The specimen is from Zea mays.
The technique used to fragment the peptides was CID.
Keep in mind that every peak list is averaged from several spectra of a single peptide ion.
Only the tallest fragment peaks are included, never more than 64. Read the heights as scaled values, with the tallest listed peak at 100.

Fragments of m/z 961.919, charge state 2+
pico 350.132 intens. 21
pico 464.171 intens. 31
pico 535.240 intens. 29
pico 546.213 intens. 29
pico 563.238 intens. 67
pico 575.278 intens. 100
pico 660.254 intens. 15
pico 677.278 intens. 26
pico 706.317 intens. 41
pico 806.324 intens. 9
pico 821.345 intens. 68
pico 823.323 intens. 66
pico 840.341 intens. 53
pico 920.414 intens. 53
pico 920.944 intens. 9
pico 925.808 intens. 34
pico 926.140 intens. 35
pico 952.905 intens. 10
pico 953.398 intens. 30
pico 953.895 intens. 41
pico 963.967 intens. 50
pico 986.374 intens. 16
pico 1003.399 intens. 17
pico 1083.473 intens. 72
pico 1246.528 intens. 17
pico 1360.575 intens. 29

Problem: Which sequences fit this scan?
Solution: SFDNVNYYVDMPAEMK (confident, 99%)

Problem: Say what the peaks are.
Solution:
* 575.278 = y5
* 706.317 = y6 +M
* 821.345 = y7 +D
* 920.414 = y8 +V
* 1083.473 = y9 +Y
* 1246.528 = y10 +Y
* 1360.575 = y11 +N
* 350.132 = b3 +SFD
* 464.171 = b4 +N
* 563.238 = b5 +V
* 677.278 = b6 +N
* 840.341 = b7 +Y
* 1003.399 = b8 +Y
* 546.213 = b5-NH3
* 660.254 = b6-NH3
* 823.323 = b7-NH3
* 986.374 = b8-NH3
* 535.240 = a5
* 952.905 = precursor-H2O²⁺
* 953.398 = precursor-NH3²⁺
* 953.895 = precursor-NH3²⁺ iso1

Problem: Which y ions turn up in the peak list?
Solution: y5, y6, y7, y8, y9, y10 and y11.

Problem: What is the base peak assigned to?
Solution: The peak at m/z 575.278 comes from y5, that is, the last 5 residues (PAEMK), charge 1+.

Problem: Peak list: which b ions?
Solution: b3, b4, b5, b6, b7 and b8.